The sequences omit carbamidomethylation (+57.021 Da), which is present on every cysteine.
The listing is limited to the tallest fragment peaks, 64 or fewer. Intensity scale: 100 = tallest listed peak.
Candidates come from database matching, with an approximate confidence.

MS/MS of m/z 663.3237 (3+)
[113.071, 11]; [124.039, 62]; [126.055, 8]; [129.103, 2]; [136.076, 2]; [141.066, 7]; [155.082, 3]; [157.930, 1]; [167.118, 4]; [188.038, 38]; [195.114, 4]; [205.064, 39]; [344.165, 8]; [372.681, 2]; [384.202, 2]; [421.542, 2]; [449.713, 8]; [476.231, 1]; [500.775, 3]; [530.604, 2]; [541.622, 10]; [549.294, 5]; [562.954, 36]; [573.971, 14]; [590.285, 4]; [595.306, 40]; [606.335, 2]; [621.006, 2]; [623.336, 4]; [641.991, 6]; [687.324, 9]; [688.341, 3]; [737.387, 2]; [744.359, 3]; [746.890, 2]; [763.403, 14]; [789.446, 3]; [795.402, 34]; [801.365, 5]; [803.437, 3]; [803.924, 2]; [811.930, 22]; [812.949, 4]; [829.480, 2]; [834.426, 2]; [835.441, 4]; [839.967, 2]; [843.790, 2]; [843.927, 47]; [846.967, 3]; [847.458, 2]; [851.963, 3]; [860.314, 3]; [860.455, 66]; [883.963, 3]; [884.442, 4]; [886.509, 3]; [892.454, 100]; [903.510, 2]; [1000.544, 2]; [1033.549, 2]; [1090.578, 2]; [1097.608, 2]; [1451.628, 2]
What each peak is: y4 = 476.231 | y7 +PGG = 687.324 | y7^2 = 344.165 | y8^2 +G = 372.681 | y9 +G = 801.365 | y10^2 +P = 449.713 | y18^2 = 795.402 | y19^2 +P = 843.927 | y19^3 = 562.954 | y20^2 +P = 892.454 | y20^3 = 595.306 | b2 +GM[Oxidation] = 205.064 | y10-64 = 834.426 | y18-64^2 = 763.403 | y19-64^2 = 811.930 | y20-64^2 = 860.455 | b2-64 = 141.066 | p-64^3 = 641.991
Match: GM[Oxidation]PPPLRGGPGGPGGPGGPM[Oxidation]GR
How sure: probable, 90%
Formula: C83H134N28O25S2; Calculated monoisotopic mass: 1986.9516 Da; Mass error: -1.2 ppm; Explained intensity: 64%; Bonds covered: 8 of 21

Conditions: Sample: Homo sapiens. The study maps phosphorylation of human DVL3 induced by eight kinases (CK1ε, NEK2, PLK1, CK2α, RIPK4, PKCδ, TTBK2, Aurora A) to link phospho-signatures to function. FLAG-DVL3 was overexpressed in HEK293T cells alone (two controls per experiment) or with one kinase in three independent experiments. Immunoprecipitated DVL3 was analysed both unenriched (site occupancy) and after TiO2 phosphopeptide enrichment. Sample details: strain: HEK293T; material: cells, anti-FLAG immunoprecipitate (DVL3 gel band); genotype: FLAG-DVL3 overexpression; treatment: CK2α co-expression; extract: unenriched digest. Digestion was done with trypsin. Which instrument and fragmentation? LTQ Orbitrap Elite and HCD.